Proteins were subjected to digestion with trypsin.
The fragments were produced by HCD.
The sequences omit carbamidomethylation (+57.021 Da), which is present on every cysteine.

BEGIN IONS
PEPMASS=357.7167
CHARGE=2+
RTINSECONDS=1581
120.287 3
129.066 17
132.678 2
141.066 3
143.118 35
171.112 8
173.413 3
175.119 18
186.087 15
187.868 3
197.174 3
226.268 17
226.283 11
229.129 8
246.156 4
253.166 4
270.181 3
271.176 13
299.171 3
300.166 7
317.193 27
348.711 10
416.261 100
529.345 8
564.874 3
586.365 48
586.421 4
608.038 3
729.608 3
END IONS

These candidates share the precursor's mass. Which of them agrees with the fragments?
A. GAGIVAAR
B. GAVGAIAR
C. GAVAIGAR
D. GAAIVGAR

The answer is A.

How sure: confident
Explained peaks: 175.119 -> y_1, 246.156 -> y_2, 317.193 -> y_3, 416.261 -> y_4, 529.345 -> y_5, 586.365 -> y_6, 129.066 -> b_2, 186.087 -> b_3, 299.171 -> b_4, 229.129 -> y_2-NH3, 300.166 -> y_3-NH3, 271.176 -> a_4, 348.711 -> parent-H2O^2+, 143.118 -> int GI-CO, 171.112 -> int GI, 270.181 -> int GIV